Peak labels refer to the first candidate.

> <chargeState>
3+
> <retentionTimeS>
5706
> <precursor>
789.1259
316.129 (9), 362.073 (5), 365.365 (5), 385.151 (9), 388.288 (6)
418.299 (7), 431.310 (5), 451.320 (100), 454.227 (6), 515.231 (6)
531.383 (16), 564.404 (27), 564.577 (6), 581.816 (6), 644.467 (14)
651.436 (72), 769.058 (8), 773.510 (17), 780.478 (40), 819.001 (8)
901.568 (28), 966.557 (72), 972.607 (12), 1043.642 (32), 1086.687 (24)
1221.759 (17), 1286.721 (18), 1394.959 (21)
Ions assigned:
316.129	internal WE
418.299	b1
451.320	y1
531.383	b2
564.404	y2
644.467	b3
651.436	y3
773.510	b4
780.478	y4
901.568	b5
966.557	y5
972.607	b6
1043.642	b7
1286.721	b9
Best match: [TMTpro]-LLLEQAANEIWESIK[TMTpro] (almost certain)
PTMs: a TMTpro tag on the N-terminus and a TMTpro tag on K15; Monoisotopic mass: 2364.3550 Da; Share of listed intensity explained: 77%; Cleavages seen: 13 of 14; From protein: Ubiquitin-like modifier-activating enzyme ATG7 (ATG7, O95352); Location: 103-117

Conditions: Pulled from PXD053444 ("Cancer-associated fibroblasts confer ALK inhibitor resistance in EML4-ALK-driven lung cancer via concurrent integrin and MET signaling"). The specimen is from Homo sapiens. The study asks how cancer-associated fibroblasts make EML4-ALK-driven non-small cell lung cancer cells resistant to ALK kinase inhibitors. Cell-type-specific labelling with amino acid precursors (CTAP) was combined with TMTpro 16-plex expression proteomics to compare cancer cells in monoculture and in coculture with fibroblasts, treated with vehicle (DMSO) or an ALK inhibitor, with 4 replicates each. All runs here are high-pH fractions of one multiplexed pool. Sample conditions: run type: fraction series; extract: whole proteome (no phospho-enrichment); tmt channels: vehicle (DMSO) or ALK inhibitor (AL1), monoculture or coculture with fibroblasts, 4 replicates each; fraction: 23. Cleavage enzyme: trypsin. For these measurements the instrument was Q Exactive.